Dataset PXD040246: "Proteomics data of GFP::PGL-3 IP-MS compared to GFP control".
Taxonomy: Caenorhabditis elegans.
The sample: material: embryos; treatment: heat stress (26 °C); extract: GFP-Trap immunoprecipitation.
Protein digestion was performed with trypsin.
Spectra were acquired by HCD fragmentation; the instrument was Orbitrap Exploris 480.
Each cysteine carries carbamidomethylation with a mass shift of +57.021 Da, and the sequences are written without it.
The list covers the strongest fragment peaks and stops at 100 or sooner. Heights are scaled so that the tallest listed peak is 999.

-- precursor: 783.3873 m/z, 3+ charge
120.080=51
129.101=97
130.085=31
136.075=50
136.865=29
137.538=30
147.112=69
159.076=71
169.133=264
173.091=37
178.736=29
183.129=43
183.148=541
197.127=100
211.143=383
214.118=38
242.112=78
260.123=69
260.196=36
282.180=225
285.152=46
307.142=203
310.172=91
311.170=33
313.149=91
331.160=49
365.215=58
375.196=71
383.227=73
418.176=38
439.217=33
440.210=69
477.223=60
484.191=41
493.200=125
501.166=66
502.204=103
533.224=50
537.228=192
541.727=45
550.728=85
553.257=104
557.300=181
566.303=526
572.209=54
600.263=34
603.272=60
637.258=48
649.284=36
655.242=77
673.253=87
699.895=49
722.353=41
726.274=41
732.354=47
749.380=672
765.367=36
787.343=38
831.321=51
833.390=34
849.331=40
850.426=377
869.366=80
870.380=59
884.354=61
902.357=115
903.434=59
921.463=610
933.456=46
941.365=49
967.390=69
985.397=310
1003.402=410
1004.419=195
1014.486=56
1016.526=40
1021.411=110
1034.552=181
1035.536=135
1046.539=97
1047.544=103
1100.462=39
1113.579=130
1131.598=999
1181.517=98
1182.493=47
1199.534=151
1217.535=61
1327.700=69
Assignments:
147.112	y1
310.172	y2
439.217	y3
553.257	y4
749.380	y6
375.196	y6(2+)
850.426	y7
921.463	y8
1034.552	y9
1131.598	y10
566.303	y10(2+)
159.076	b2
260.123	b3
331.160	b4
849.331	b9
1021.411	b11
1217.535	b13
129.101	y1-H2O
130.085	y1-NH3
732.354	y6-NH3
1113.579	y10-H2O
557.300	y10-H2O(2+)
242.112	b3-H2O
313.149	b4-H2O
831.321	b9-H2O
902.357	b10-H2O
1003.402	b11-H2O
1100.462	b12-H2O
1199.534	b13-H2O
169.133	internal PV-CO
173.091	internal TA
183.148	internal PL-CO
197.127	internal PV
211.143	internal PL
214.118	internal VN
282.180	internal PLA
311.170	internal PVN
383.227	internal PLAT
440.210	internal PVNE
603.272	internal PVNEY
136.075	imm. Y
Ranked matches: {"TGTAW(ox)GSGDATPVPLATPVNEYK": "75%", "none of these": "25%"}
Precursor neutral mass: 2347.140 Da